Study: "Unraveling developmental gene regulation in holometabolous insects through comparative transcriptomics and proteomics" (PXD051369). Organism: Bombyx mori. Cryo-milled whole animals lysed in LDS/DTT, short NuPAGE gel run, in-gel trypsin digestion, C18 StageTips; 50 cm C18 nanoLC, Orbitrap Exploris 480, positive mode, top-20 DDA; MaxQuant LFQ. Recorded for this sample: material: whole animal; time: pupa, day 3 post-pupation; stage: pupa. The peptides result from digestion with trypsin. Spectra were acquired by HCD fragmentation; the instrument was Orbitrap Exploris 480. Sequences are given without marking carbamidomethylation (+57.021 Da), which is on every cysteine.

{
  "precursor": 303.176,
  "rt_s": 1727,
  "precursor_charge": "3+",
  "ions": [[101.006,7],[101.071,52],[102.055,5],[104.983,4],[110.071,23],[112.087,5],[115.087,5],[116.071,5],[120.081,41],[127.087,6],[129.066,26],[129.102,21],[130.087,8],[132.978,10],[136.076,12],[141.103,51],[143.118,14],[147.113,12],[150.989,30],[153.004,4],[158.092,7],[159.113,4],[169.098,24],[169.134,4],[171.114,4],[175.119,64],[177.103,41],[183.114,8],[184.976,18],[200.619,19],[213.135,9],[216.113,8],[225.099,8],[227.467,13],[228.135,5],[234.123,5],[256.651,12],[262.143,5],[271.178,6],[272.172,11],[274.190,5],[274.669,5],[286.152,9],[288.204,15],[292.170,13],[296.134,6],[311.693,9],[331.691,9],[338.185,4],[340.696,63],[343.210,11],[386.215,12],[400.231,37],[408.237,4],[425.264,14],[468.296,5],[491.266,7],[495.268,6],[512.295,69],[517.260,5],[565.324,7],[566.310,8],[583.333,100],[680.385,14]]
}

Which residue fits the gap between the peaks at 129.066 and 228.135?
The gap comes to 99.069. The residue that fits is valine (V), residue mass 99.068.

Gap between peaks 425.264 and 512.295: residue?
A gap of 87.031 fits serine (S), residue mass 87.032.

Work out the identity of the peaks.
y5 = 583.333, y4 = 512.295, y1 = 175.119, y6²⁺ = 340.696, a2 = 101.071, int PA-CO = 141.103, b2 = 129.066, int PA = 169.098, imm. H = 110.071, y2 = 288.204, y3 = 425.264, int AV-CO = 143.118, y6 = 680.385, y6³⁺ = 227.467, y5²⁺ = 292.170, y4²⁺ = 256.651, y6-H2O²⁺ = 331.691, y3²⁺ = 213.135, int SH = 225.099, y5-NH3 = 566.310, y1-NH3 = 158.092, y5-H2O = 565.324, y2-NH3 = 271.178, int ASH = 296.134, y4-NH3 = 495.268, imm. R-NH3 = 112.087, b3 = 228.135, y3-NH3 = 408.237, int AV = 171.114, int SHL = 338.185

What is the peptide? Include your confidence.
1) GAVPASHLR: 99%